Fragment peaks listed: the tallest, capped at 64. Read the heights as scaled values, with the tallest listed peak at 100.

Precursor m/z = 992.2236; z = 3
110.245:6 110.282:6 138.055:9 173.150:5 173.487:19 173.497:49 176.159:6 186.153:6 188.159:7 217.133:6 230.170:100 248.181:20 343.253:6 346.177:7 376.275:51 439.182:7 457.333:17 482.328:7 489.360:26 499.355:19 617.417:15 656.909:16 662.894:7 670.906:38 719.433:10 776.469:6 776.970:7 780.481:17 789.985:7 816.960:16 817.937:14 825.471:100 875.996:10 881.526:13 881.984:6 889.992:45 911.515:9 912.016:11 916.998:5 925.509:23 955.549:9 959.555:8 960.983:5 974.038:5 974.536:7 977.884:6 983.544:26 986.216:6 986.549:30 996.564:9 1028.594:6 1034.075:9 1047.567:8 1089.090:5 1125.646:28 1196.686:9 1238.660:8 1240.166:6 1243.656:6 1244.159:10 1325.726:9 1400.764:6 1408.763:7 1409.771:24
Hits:
* (tmt)-LRPGSGGEK(tmt)PPDEAPFTYQLK(tmt) (firm)
Mods: a TMT 6/10/11-plex tag on the N-terminus, a TMT 6/10/11-plex tag on K9 and a TMT 6/10/11-plex tag on K21 | Monoisotopic mass: 2973.6532 Da | Precursor error: -1.4 ppm | Matched intensity: 70% | Cleavages seen: 14 of 20 | Observed mass: 2973.649 Da
Ions assigned:
  825.47 b12++
  230.17 cleaved tag
  376.28 y1
  889.99 b13++
  670.91 b9++
  986.55 precursor-NH3+++
  1125.65 y7
  489.36 y2
  983.54 b8
  925.51 b14++
  499.36 b2
  780.48 y4
  816.96 b12-NH3++
  617.42 y3
  817.94 y12++
  881.53 y5
  1244.16 b19++ 13C
  719.43 b10++
  1196.69 y8
  1325.73 y9
  955.55 a8
  996.56 y13++
  1238.66 y19++
  1047.57 b16++
  346.18 int. PFT
  974.54 b15++ 13C
  482.33 b2-NH3
  439.18 int. PPDE
  343.25 b1
  1028.59 y6
  986.22 precursor-H2O+++
  1243.66 b19++
  1089.09 b17-H2O++
  974.04 b15++
  917.00 b14-NH3++

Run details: This one is from Sus scrofa domesticus. Recorded for this sample: strain: Large White; material: myocardial tissue. Protease: trypsin. Spectra from Orbitrap Fusion, fragmentation method HCD.